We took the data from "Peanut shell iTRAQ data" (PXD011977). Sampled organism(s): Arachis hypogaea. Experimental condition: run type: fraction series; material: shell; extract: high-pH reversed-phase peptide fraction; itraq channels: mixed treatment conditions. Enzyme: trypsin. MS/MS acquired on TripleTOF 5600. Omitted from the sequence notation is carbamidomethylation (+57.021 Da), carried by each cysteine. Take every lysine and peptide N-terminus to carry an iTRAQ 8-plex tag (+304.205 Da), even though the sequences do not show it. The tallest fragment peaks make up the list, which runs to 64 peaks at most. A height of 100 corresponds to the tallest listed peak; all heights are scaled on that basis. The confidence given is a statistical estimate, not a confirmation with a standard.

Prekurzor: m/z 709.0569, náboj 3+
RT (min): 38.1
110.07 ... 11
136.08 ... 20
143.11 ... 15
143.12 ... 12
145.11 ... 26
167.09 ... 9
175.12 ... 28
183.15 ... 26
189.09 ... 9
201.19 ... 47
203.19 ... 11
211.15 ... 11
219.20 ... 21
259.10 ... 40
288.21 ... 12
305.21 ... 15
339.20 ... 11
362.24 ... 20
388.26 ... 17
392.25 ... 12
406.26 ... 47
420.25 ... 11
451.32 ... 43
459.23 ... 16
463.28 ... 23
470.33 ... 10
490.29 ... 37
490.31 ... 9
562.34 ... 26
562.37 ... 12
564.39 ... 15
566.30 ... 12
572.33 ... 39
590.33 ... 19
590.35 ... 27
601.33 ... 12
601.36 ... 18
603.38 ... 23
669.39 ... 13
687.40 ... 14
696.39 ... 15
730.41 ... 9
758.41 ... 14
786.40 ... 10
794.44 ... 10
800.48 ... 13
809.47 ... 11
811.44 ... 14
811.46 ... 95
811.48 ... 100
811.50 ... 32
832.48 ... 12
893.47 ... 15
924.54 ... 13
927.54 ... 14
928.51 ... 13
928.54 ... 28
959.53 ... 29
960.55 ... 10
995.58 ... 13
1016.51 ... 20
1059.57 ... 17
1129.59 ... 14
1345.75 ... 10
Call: TPSPIQMAAIPLGLQQR [0.99]
Chemical formula: C87[13C]7H161N26[15N]O26S; Calculated mass: 2124.2032 Da; Precursor error: -25.5 ppm; Share of listed intensity explained: 28%; Bond coverage: 8 of 16; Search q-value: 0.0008; Neutral mass: 2124.149 Da; Order not fixed by the main ion series: P2-S3, A8-I10, P11-L12, G13-R17
Identified fragments: {"whole tag": 305.21, "int(PIQ)": 339.20, "b1": 406.26, "a3": 562.34, "b3-H2O": 572.33, "b3": 590.35, "y5": 601.33, "b4-H2O": 669.39, "b4": 687.40, "y7-NH3": 794.44, "b5": 800.48, "y7": 811.48, "b6": 928.54, "b7": 1059.57}